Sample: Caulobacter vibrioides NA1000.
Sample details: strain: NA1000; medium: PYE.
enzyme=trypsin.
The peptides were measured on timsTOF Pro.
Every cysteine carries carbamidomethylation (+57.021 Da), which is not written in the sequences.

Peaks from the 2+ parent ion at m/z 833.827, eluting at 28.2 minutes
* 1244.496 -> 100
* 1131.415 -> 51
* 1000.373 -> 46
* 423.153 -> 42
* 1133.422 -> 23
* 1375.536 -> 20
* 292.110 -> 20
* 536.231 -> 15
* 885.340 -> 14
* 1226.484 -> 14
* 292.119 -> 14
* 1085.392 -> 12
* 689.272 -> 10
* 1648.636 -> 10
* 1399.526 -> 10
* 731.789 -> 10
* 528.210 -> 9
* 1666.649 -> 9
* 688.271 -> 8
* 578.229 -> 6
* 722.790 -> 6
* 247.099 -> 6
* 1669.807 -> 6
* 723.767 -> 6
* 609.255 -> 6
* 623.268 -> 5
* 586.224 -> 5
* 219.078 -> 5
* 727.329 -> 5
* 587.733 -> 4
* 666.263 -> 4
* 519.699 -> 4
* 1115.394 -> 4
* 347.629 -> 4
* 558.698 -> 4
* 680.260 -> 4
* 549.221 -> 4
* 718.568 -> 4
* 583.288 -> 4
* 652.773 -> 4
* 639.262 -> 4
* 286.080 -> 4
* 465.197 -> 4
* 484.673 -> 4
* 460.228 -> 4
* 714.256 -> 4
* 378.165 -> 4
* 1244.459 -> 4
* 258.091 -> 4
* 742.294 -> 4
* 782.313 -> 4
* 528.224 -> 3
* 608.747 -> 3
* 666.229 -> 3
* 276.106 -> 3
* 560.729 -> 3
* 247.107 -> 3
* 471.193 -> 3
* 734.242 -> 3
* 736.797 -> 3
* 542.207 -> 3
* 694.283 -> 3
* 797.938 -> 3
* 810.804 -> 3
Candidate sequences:
  AFHDDNGQDMLMSGE [almost certain, 99%]
Elemental formula: C67H99N19O27S2; Bonds covered: 8 of 14; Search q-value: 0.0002; Observed mass: 1665.639 Da; Termini: one end was not made by the enzyme
Peak labels:
* 1244.496 -> 100 = b(11)
* 1131.415 -> 51 = b(10)
* 1000.373 -> 46 = b(9)
* 423.153 -> 42 = y(4)
* 1133.422 -> 23 = none
* 1375.536 -> 20 = b(12)
* 292.110 -> 20 = y(3)
* 536.231 -> 15 = y(5)
* 885.340 -> 14 = b(8)
* 1226.484 -> 14 = b(11)-H2O
* 292.119 -> 14 = none
* 1085.392 -> 12 = none
* 689.272 -> 10 = none
* 1648.636 -> 10 = none
* 1399.526 -> 10 = none
* 731.789 -> 10 = b(13)(2+)
* 528.210 -> 9 = none
* 1666.649 -> 9 = p
* 688.271 -> 8 = b(12)(2+)
* 578.229 -> 6 = none
* 722.790 -> 6 = b(13)-H2O(2+)
* 247.099 -> 6 = none
* 1669.807 -> 6 = none
* 723.767 -> 6 = none
* 609.255 -> 6 = none
* 623.268 -> 5 = none
* 586.224 -> 5 = b(5)
* 219.078 -> 5 = int MS
* 727.329 -> 5 = none
* 587.733 -> 4 = none
* 666.263 -> 4 = none
* 519.699 -> 4 = none
* 1115.394 -> 4 = none
* 347.629 -> 4 = none
* 558.698 -> 4 = none
* 680.260 -> 4 = none
* 549.221 -> 4 = none
* 718.568 -> 4 = none
* 583.288 -> 4 = none
* 652.773 -> 4 = none
* 639.262 -> 4 = none
* 286.080 -> 4 = none
* 465.197 -> 4 = none
* 484.673 -> 4 = none
* 460.228 -> 4 = none
* 714.256 -> 4 = none
* 378.165 -> 4 = none
* 1244.459 -> 4 = none
* 258.091 -> 4 = none
* 742.294 -> 4 = none
* 782.313 -> 4 = y(7)
* 528.224 -> 3 = none
* 608.747 -> 3 = none
* 666.229 -> 3 = none
* 276.106 -> 3 = none
* 560.729 -> 3 = none
* 247.107 -> 3 = none
* 471.193 -> 3 = b(4)
* 734.242 -> 3 = none
* 736.797 -> 3 = none
* 542.207 -> 3 = none
* 694.283 -> 3 = none
* 797.938 -> 3 = none
* 810.804 -> 3 = none